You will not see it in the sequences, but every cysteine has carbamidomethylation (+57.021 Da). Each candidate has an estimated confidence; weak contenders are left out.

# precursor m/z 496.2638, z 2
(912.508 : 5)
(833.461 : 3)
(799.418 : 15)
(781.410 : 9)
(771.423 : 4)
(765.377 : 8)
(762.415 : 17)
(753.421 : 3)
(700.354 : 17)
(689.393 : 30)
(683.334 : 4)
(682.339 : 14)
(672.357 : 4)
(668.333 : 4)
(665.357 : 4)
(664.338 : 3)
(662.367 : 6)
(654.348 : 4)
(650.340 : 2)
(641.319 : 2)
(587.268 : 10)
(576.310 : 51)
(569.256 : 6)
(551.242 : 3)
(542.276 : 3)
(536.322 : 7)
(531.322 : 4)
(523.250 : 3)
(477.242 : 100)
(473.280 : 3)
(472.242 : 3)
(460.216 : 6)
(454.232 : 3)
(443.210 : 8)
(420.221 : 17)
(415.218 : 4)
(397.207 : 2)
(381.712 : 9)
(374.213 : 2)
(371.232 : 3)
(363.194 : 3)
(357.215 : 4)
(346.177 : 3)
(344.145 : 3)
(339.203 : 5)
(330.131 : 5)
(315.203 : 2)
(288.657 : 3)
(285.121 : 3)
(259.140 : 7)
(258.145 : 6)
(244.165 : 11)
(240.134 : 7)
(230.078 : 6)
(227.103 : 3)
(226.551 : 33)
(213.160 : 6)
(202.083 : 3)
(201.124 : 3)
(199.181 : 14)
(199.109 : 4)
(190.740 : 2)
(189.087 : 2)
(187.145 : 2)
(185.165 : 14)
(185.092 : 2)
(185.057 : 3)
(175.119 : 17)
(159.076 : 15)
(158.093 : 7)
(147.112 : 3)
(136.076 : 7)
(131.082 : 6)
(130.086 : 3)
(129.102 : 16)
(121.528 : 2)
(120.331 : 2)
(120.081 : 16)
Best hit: SAAPEFTLR [almost certain, 98%]
PTMs: none | Chemical formula: C44H70N12O14 | Monoisotopic mass: 990.5134 Da | Precursor error: -0.4 ppm | Neutral mass: 990.513 Da
Peak assignments: 120.081 is imm. F, 131.082 is a2, 158.093 is y1-NH3, 159.076 is b2, 175.119 is y1, 381.712 is y6²⁺, 536.322 is y4, 665.357 is y5, 762.415 is y6, 833.461 is y7
Probably co-isolated: EKVDDIVLVGGSTR/3 at m/z 496.61, with 258.145 is b2, 357.215 is b3, 420.221 is y4, 472.242 is b4, 477.242 is y5, 576.310 is y6, 587.268 is b5, 689.393 is y7, 700.354 is b6, 799.418 is b7, 912.508 is b8

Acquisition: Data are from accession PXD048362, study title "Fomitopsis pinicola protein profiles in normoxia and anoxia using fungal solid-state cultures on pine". This one is from Fomitopsis pinicola. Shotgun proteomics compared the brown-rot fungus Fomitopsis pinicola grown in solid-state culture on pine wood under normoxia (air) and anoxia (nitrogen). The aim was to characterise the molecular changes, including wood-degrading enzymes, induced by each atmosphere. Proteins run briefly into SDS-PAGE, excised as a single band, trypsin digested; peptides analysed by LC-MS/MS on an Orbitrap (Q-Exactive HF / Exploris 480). The peptides come from proteins digested with trypsin. Instrument used: Orbitrap Exploris 480.